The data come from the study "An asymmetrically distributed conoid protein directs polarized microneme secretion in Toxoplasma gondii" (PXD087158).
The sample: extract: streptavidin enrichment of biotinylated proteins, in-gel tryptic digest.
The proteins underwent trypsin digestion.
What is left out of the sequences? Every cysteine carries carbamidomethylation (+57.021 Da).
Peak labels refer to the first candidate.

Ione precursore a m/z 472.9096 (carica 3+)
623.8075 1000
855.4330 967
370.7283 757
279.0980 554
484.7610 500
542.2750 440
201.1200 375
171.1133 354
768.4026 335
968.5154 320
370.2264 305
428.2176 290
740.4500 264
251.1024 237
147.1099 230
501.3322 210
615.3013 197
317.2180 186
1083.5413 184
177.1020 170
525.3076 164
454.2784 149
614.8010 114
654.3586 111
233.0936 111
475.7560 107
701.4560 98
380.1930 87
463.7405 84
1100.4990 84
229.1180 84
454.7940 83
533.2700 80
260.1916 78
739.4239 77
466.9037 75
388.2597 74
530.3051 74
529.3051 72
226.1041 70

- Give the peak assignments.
  147.1099,y1 +K
317.2180,y3 +GI
454.2784,y4 +H
525.3076,y5 +A
654.3586,y6 +E
768.4026,y7 +N
855.4330,y8 +S
428.2176,y8²⁺
968.5154,y9 +L
484.7610,y9²⁺
1083.5413,y10 +D
542.2750,y10²⁺
623.8075,y11²⁺ +Y
171.1133,b2 +GI
1100.4990,b10
475.7560,y9-H2O²⁺
533.2700,y10-H2O²⁺
614.8010,y11-H2O²⁺
615.3013,y11-NH3²⁺
466.9037,parent-H2O³⁺
229.1180,int DL
251.1024,int YD-CO
279.0980,int YD

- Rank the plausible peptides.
  GIYDLSNEAHGIK
Conf.: near certain

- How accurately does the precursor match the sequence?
  Theoretical m/z = 472.9088, thus error = +1.7 ppm.

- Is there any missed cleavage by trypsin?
  No site was missed.

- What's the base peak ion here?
  Ion: y11²⁺. m/z: 623.8075. Corresponds to the last 11 residues (YDLSNEAHGIK), charge 2+.

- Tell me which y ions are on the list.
  y1, y3, y4, y5, y6, y7, y8, y9, y10 and y11.